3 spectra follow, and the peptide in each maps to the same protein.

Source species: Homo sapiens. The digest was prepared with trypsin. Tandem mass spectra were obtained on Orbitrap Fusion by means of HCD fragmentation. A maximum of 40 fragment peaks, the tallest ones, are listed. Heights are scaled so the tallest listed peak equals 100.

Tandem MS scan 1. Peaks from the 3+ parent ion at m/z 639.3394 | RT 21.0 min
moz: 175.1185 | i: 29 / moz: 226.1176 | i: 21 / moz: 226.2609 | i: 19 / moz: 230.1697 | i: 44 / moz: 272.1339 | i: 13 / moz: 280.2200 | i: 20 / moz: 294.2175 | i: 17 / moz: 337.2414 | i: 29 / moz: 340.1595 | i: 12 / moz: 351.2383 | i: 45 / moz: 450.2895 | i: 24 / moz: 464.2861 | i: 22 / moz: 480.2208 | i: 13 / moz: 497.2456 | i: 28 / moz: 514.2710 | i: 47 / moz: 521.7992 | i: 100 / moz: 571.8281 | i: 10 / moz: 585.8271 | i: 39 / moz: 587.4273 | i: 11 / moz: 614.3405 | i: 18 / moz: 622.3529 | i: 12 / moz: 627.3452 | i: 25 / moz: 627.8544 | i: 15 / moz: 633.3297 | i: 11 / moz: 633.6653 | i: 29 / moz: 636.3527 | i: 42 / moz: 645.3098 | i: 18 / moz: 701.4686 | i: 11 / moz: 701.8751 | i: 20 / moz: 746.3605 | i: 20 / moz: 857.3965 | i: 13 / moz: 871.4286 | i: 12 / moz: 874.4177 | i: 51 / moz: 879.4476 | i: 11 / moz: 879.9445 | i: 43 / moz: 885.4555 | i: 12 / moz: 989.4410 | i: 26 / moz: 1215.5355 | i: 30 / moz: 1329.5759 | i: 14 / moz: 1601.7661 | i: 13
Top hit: (tmt)-K(tmt)NPEDQTMPQNR (0.99)
Ion assignments:
moz: 175.1185 | i: 29 | label: y1 / moz: 226.1176 | i: 21 | label: int PQ / moz: 226.2609 | i: 19 | label: unassigned / moz: 230.1697 | i: 44 | label: whole tag / moz: 272.1339 | i: 13 | label: y2-NH3 / moz: 280.2200 | i: 20 | label: unassigned / moz: 294.2175 | i: 17 | label: b1²⁺ / moz: 337.2414 | i: 29 | label: unassigned / moz: 340.1595 | i: 12 | label: int PQN / moz: 351.2383 | i: 45 | label: b2²⁺ / moz: 450.2895 | i: 24 | label: unassigned / moz: 464.2861 | i: 22 | label: b4²⁺ / moz: 480.2208 | i: 13 | label: unassigned / moz: 497.2456 | i: 28 | label: y4-NH3 / moz: 514.2710 | i: 47 | label: y4 / moz: 521.7992 | i: 100 | label: b5²⁺ / moz: 571.8281 | i: 10 | label: unassigned / moz: 585.8271 | i: 39 | label: b6²⁺ / moz: 587.4273 | i: 11 | label: b1 / moz: 614.3405 | i: 18 | label: unassigned / moz: 622.3529 | i: 12 | label: unassigned / moz: 627.3452 | i: 25 | label: b7-H2O²⁺ / moz: 627.8544 | i: 15 | label: unassigned / moz: 633.3297 | i: 11 | label: precursor-H2O³⁺ / moz: 633.6653 | i: 29 | label: precursor-NH3³⁺ / moz: 636.3527 | i: 42 | label: b7²⁺ / moz: 645.3098 | i: 18 | label: y5 / moz: 701.4686 | i: 11 | label: b2 / moz: 701.8751 | i: 20 | label: b8²⁺ / moz: 746.3605 | i: 20 | label: y6 / moz: 857.3965 | i: 13 | label: y7-NH3 / moz: 871.4286 | i: 12 | label: unassigned / moz: 874.4177 | i: 51 | label: y7 / moz: 879.4476 | i: 11 | label: unassigned / moz: 879.9445 | i: 43 | label: unassigned / moz: 885.4555 | i: 12 | label: unassigned / moz: 989.4410 | i: 26 | label: y8 / moz: 1215.5355 | i: 30 | label: y10 / moz: 1329.5759 | i: 14 | label: y11 / moz: 1601.7661 | i: 13 | label: unassigned

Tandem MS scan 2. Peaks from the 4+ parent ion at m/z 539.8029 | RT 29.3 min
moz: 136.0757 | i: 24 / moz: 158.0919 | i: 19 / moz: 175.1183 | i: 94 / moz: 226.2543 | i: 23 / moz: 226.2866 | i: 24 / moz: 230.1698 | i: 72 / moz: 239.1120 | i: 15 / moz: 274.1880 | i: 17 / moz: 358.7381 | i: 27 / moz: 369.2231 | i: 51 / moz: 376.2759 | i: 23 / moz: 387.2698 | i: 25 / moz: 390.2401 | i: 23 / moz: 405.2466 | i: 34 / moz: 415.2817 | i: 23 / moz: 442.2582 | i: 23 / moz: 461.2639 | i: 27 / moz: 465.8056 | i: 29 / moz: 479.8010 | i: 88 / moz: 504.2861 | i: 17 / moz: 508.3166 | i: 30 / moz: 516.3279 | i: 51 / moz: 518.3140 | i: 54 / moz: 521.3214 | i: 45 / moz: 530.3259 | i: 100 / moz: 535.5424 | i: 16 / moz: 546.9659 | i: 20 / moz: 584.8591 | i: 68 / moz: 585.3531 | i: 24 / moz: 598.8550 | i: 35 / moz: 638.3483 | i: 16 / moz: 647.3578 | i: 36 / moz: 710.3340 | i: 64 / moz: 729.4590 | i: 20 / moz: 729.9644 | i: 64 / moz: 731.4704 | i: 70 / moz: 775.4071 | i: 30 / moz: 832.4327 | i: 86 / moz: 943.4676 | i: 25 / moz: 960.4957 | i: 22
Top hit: (tmt)-K(tmt)EIETHQGQEMLVR (0.99)
Ion assignments:
moz: 136.0757 | i: 24 | label: unassigned / moz: 158.0919 | i: 19 | label: y1-NH3 / moz: 175.1183 | i: 94 | label: y1 / moz: 226.2543 | i: 23 | label: unassigned / moz: 226.2866 | i: 24 | label: unassigned / moz: 230.1698 | i: 72 | label: whole tag / moz: 239.1120 | i: 15 | label: int TH / moz: 274.1880 | i: 17 | label: y2 / moz: 358.7381 | i: 27 | label: b2²⁺ / moz: 369.2231 | i: 51 | label: unassigned / moz: 376.2759 | i: 23 | label: unassigned / moz: 387.2698 | i: 25 | label: y3 / moz: 390.2401 | i: 23 | label: unassigned / moz: 405.2466 | i: 34 | label: unassigned / moz: 415.2817 | i: 23 | label: b3²⁺ / moz: 442.2582 | i: 23 | label: b7³⁺ / moz: 461.2639 | i: 27 | label: b8³⁺ / moz: 465.8056 | i: 29 | label: unassigned / moz: 479.8010 | i: 88 | label: b4²⁺ / moz: 504.2861 | i: 17 | label: unassigned / moz: 508.3166 | i: 30 | label: unassigned / moz: 516.3279 | i: 51 | label: unassigned / moz: 518.3140 | i: 54 | label: y4 / moz: 521.3214 | i: 45 | label: b5-H2O²⁺ / moz: 530.3259 | i: 100 | label: b5²⁺ / moz: 535.5424 | i: 16 | label: precursor-NH3⁴⁺ / moz: 546.9659 | i: 20 | label: b10³⁺ / moz: 584.8591 | i: 68 | label: unassigned / moz: 585.3531 | i: 24 | label: unassigned / moz: 598.8550 | i: 35 | label: b6²⁺ / moz: 638.3483 | i: 16 | label: unassigned / moz: 647.3578 | i: 36 | label: y5 / moz: 710.3340 | i: 64 | label: unassigned / moz: 729.4590 | i: 20 | label: unassigned / moz: 729.9644 | i: 64 | label: unassigned / moz: 731.4704 | i: 70 | label: unassigned / moz: 775.4071 | i: 30 | label: y6 / moz: 832.4327 | i: 86 | label: y7 / moz: 943.4676 | i: 25 | label: y8-NH3 / moz: 960.4957 | i: 22 | label: y8

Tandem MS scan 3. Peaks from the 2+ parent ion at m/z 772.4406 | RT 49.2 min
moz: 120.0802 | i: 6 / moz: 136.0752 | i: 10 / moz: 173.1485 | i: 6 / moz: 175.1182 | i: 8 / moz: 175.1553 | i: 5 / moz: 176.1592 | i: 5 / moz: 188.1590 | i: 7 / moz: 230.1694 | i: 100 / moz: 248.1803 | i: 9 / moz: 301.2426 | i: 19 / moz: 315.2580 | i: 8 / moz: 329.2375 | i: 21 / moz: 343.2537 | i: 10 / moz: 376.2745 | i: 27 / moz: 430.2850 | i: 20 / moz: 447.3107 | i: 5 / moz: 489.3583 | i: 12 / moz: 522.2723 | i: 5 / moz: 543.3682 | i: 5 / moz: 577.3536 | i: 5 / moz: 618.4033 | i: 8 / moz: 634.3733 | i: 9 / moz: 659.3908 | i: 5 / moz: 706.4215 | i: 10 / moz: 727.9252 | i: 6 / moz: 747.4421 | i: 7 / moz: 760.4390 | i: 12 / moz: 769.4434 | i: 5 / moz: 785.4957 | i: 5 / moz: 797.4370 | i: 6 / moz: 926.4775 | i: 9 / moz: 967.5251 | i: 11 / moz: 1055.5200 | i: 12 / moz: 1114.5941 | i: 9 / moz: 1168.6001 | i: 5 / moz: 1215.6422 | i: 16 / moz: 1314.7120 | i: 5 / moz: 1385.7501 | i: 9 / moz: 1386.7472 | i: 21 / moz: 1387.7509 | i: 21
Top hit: (tmt)-VTFGYEELK(tmt) (0.99)
Ion assignments:
moz: 120.0802 | i: 6 | label: imm F / moz: 136.0752 | i: 10 | label: imm Y / moz: 173.1485 | i: 6 | label: unassigned / moz: 175.1182 | i: 8 | label: unassigned / moz: 175.1553 | i: 5 | label: unassigned / moz: 176.1592 | i: 5 | label: unassigned / moz: 188.1590 | i: 7 | label: unassigned / moz: 230.1694 | i: 100 | label: whole tag / moz: 248.1803 | i: 9 | label: unassigned / moz: 301.2426 | i: 19 | label: a1 / moz: 315.2580 | i: 8 | label: unassigned / moz: 329.2375 | i: 21 | label: b1 / moz: 343.2537 | i: 10 | label: unassigned / moz: 376.2745 | i: 27 | label: y1 / moz: 430.2850 | i: 20 | label: b2 / moz: 447.3107 | i: 5 | label: unassigned / moz: 489.3583 | i: 12 | label: y2 / moz: 522.2723 | i: 5 | label: unassigned / moz: 543.3682 | i: 5 | label: unassigned / moz: 577.3536 | i: 5 | label: b3 / moz: 618.4033 | i: 8 | label: y3 / moz: 634.3733 | i: 9 | label: b4 / moz: 659.3908 | i: 5 | label: unassigned / moz: 706.4215 | i: 10 | label: unassigned / moz: 727.9252 | i: 6 | label: unassigned / moz: 747.4421 | i: 7 | label: y4 / moz: 760.4390 | i: 12 | label: unassigned / moz: 769.4434 | i: 5 | label: a5 / moz: 785.4957 | i: 5 | label: unassigned / moz: 797.4370 | i: 6 | label: b5 / moz: 926.4775 | i: 9 | label: b6 / moz: 967.5251 | i: 11 | label: y6 / moz: 1055.5200 | i: 12 | label: b7 / moz: 1114.5941 | i: 9 | label: y7 / moz: 1168.6001 | i: 5 | label: b8 / moz: 1215.6422 | i: 16 | label: y8 / moz: 1314.7120 | i: 5 | label: unassigned / moz: 1385.7501 | i: 9 | label: unassigned / moz: 1386.7472 | i: 21 | label: unassigned / moz: 1387.7509 | i: 21 | label: unassigned

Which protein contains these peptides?
Serine protease FAM111A (FAM111A, Q96PZ2).

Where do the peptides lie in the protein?
KNPEDQTMPQNR (65-76), KEIETHQGQEMLVR (116-129), VTFGYEELK (410-418).

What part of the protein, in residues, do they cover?
They cover 6% of the protein, 35 of its 611 residues.